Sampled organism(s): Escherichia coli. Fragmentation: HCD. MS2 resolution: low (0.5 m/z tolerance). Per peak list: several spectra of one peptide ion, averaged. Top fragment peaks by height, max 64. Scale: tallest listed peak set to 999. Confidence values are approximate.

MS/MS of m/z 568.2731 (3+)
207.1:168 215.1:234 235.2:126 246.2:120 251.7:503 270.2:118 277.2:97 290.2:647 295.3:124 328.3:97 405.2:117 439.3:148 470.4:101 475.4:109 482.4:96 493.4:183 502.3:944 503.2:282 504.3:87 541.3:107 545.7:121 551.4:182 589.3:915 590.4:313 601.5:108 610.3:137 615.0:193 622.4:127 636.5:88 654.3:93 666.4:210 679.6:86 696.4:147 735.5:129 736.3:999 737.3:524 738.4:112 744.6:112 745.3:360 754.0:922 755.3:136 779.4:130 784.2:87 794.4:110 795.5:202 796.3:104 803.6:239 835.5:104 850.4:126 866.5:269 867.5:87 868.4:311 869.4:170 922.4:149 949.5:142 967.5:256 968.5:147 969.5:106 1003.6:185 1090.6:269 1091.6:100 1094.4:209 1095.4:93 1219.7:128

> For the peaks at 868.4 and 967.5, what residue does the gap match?
Here the gap is 99.1, a match for valine (V) with its residue mass of 99.1.

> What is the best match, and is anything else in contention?
L[Label:13C(6)]TMEKGDSVFSPDDR, probability 99%

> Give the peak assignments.
290.2 y2 +DR | 405.2 y3 +D | 502.3 y4 +P | 251.7 y4^2 | 589.3 y5 +S | 295.3 y5^2 | 736.3 y6 +F | 835.5 y7 +V | 922.4 y8 +S | 1094.4 y10 +GD | 666.4 b6 | 868.4 b8 +DS | 967.5 b9 +V | 601.5 b11^2 +FS | 850.4 b8-18 | 949.5 b9-18 | 475.4 b9-18^2 | 503.2 y4 13C | 590.4 y5 13C | 737.3 y6 13C | 869.4 b8 13C | 968.5 b9 13C | 1095.4 y10 13C